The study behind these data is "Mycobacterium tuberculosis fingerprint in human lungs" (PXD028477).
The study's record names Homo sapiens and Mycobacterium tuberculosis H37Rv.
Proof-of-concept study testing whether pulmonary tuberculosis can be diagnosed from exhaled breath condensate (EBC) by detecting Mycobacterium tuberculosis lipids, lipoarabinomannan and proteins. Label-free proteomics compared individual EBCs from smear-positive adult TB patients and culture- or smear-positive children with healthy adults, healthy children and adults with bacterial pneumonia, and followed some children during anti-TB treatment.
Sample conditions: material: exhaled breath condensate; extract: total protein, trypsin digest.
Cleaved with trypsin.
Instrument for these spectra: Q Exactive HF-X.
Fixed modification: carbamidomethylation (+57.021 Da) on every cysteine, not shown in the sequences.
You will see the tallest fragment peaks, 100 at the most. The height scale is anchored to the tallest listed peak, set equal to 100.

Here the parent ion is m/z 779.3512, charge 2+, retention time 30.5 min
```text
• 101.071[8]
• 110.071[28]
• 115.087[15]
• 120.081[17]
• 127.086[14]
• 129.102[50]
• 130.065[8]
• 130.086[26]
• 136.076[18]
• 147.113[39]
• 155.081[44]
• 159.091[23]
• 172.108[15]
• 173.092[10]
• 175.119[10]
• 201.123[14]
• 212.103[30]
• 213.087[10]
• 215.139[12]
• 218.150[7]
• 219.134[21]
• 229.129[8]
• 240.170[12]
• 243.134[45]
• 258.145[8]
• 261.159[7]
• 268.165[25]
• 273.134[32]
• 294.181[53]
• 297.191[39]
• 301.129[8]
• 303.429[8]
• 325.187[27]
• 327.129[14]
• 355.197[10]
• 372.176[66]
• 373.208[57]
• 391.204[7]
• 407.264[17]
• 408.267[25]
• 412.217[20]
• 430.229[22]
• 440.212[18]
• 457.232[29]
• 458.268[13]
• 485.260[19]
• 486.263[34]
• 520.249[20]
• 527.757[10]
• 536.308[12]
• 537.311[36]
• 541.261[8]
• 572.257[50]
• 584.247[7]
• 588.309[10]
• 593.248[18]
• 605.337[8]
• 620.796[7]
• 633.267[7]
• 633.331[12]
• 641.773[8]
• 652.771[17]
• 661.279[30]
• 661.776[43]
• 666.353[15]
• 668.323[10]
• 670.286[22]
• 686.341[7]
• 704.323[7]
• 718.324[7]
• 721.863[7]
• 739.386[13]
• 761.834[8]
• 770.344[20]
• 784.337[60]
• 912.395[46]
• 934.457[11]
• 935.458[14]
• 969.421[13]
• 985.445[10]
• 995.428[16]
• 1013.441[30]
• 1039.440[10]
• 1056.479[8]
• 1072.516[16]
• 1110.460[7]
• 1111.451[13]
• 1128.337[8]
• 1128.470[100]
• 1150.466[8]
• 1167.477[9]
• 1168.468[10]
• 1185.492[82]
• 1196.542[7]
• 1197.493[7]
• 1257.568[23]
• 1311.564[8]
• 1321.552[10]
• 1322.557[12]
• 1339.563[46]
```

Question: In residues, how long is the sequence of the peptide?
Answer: It contains 14 residues.

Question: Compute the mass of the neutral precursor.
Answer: Taking the proton mass 1.00728 off the m/z and then multiplying by 2 gives 1556.688 Da.

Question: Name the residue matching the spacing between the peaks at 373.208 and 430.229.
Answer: The observed gap, 57.021, agrees with the residue mass of glycine (G), 57.021.

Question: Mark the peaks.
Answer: y2 (219.13), y4 (373.21), y5 (430.23), y12 (1257.57), b2 (301.13), b3 (457.23), b4 (572.26), b6 (784.34), b7 (912.40), b8 (1013.44), b9 (1128.47), b10 (1185.49), b10^2 (593.25), b11^2 (641.77), b12 (1339.56), b12^2 (670.29), y2-18 (201.12), y3-18 (258.15), y4-18 (355.20), y5-18 (412.22), y10-17 (969.42), b8-18 (995.43), b9-18 (1110.46), b9-17 (1111.45), b10-18 (1167.48), b10-17 (1168.47), b10-18^2 (584.25), b11-17^2 (633.27), b12-18 (1321.55), b12-18^2 (661.28), b12-17^2 (661.78), a2 (273.13), a8 (985.45), a12 (1311.56), parent-18^2 (770.34), internal GP-28 (127.09), internal GP (155.08), internal GPG (212.10), internal DP (213.09), internal PGL (268.17), internal GPGL (325.19), internal DGPG (327.13), imm(Q) (101.07), imm(W) (159.09), b12-18 isotope (1322.56)

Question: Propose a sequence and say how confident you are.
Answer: NWRDPDQTDGPGLS - 99%

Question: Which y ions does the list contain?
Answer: y2, y4, y5 and y12.

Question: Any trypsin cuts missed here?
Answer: 1 missed: after R3.

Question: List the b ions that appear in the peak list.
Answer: b2, b3, b4, b6, b7, b8, b9, b10, b11 and b12.